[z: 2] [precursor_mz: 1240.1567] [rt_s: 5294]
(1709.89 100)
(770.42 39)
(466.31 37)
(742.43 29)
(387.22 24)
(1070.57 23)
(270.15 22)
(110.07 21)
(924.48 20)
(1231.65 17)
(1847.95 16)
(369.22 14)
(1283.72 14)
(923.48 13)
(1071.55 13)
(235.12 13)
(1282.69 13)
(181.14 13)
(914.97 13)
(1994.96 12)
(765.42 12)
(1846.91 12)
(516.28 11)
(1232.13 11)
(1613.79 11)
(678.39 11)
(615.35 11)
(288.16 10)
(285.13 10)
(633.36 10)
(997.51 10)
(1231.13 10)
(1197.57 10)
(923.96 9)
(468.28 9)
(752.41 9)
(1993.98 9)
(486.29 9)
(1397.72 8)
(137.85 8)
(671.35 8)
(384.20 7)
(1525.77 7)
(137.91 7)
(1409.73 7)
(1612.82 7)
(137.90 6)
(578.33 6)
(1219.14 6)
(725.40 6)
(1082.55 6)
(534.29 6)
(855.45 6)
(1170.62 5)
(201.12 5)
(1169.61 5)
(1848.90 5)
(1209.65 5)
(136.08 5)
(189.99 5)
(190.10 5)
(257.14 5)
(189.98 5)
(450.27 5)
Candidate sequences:
1. VTSVVFHPSQDLVFSASPDATIR[Label:13C(6)] 0.99
Mods: a heavy SILAC label on R23
Molecular formula: C105[13C]6H173N29O35
Matched intensity: 74%
Backbone bonds with an ion: 17 of 22
Protein match: Pre-mRNA-processing factor 19 (PRPF19, Q9UMS4)
Position in protein: 267-289
What each peak is: 181.14 y1+; 466.31 y4+; 678.39 y6+; 765.42 y7+; 923.48 y9+; 1070.57 y10+; 1169.61 y11+; 1282.69 y12+; 1397.72 y13+; 1525.77 y14+; 1612.82 y15+; 1709.89 y16+; 855.45 y16++; 1846.91 y17+; 923.96 y17++; 1993.98 y18+; 997.51 y18++; 201.12 b2+; 288.16 b3+; 387.22 b4+; 486.29 b5+; 633.36 b6+; 770.42 b7+; 1082.55 b10+; 1197.57 b11+; 1409.73 b13+; 914.97 y17-H2O++; 270.15 b3-H2O+; 369.22 b4-H2O+; 468.28 b5-H2O+; 615.35 b6-H2O+; 752.41 b7-H2O+; 1231.13 precursor-H2O++; 1231.65 precursor-NH3++; 235.12 int(HP); 257.14 int(FH-CO); 285.13 int(FH); 384.20 int(VFH); 110.07 Imm-H; 1170.62 y11+ isotope; 1994.96 y18+ isotope

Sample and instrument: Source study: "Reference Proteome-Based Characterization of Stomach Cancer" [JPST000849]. Sample from Homo sapiens. Experimental condition: strain: SNU-16; material: cells; health: stomach cancer; fraction: fraction 6. Protease used: trypsin. Instrument = Q Exactive; fragmentation = HCD.